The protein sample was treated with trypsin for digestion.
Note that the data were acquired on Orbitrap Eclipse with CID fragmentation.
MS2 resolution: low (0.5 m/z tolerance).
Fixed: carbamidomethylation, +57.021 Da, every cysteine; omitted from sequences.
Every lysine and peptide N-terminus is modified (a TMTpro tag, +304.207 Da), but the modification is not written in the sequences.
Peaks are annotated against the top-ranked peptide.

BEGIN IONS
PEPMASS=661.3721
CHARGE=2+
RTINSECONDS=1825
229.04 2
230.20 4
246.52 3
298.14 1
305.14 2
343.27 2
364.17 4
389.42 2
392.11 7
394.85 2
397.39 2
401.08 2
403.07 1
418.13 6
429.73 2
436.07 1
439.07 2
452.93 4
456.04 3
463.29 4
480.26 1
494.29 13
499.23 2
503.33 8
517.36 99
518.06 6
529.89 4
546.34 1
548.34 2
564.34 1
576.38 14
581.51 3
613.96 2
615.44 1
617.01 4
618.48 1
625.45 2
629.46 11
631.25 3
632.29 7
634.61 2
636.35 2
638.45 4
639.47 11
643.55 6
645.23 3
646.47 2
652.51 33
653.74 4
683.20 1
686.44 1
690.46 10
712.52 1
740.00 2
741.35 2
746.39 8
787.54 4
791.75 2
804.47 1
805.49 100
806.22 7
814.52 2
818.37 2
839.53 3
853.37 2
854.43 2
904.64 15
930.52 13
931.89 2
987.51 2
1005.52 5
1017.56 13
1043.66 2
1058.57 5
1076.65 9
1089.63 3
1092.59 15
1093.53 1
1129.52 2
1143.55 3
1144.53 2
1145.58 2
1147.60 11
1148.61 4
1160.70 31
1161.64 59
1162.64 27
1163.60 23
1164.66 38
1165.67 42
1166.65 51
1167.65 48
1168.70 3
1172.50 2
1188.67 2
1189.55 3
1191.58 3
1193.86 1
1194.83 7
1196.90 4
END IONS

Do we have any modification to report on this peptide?
No reportable modification.

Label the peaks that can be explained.
805.49  b5
517.36  y5
652.51  precursor-H2O^2
904.64  b6
576.38  b3
930.52  y9
1147.60  b9
690.46  b4
1076.65  b8
746.39  y7
632.29  y6
1005.52  b7
1058.57  b8-H2O
463.29  b2
1148.61  b9 M+1
787.54  b5-H2O
987.51  b7-H2O

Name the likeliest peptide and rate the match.
- SALNDVTAAR (high)

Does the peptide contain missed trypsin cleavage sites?
Zero missed sites.